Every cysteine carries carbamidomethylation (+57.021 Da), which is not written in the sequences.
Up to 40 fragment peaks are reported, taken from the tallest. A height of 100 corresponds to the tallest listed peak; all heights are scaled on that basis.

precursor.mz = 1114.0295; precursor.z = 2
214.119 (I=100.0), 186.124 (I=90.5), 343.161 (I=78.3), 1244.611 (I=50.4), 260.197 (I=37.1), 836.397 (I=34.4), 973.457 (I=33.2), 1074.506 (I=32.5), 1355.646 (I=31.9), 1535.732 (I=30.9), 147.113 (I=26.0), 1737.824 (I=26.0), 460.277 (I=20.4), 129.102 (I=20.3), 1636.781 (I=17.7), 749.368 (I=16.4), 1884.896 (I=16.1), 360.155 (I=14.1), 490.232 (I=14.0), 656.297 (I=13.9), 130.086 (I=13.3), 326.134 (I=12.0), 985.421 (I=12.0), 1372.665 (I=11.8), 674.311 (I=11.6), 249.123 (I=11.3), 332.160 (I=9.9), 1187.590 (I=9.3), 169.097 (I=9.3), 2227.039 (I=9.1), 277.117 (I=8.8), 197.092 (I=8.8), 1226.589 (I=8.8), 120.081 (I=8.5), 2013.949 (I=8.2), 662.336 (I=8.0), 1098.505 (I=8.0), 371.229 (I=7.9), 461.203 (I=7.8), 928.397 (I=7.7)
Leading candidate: NVEFTTYQGLTHSSSDAELK
Probability correct: 99%
Runners-up: -
Mods: none
Theoretical neutral mass: 2226.0441 Da
Mass error: +0.2 ppm
Share of listed intensity explained: 90%
Backbone bonds with an ion: 16 of 19
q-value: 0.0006
Source protein: palmitoyl-protein hydrolase (LOC118272632, A0A2H1X153)
Measured neutral mass: 2226.044 Da
Residues the ladder does not order: N1-V2, S15-D16, A17-E18
What each peak is: [(120.081, "immonium F"), (129.102, "y1-H2O"), (130.086, "y1-NH3"), (147.113, "y1"), (186.124, "a2"), (197.092, "b2-NH3"), (214.119, "b2"), (249.123, "internal FT"), (260.197, "y2"), (277.117, "internal EF"), (326.134, "b3-NH3"), (343.161, "b3"), (371.229, "y3-H2O"), (460.277, "y4"), (490.232, "b4"), (662.336, "y6"), (674.311, "b6-H2O"), (749.368, "y7"), (836.397, "y8"), (973.457, "y9"), (1074.506, "y10"), (1187.590, "y11"), (1244.611, "y12"), (1355.646, "y13-NH3"), (1372.665, "y13"), (1535.732, "y14"), (1636.781, "y15"), (1737.824, "y16"), (1884.896, "y17"), (2013.949, "y18"), (2227.039, "prec")]

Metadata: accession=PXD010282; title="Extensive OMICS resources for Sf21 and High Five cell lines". Species listed for the study: Spodoptera frugiperda and Trichoplusia ni. The protein sample was treated with trypsin for digestion. Charge deconvolution was applied to those fragments whose charge was readable.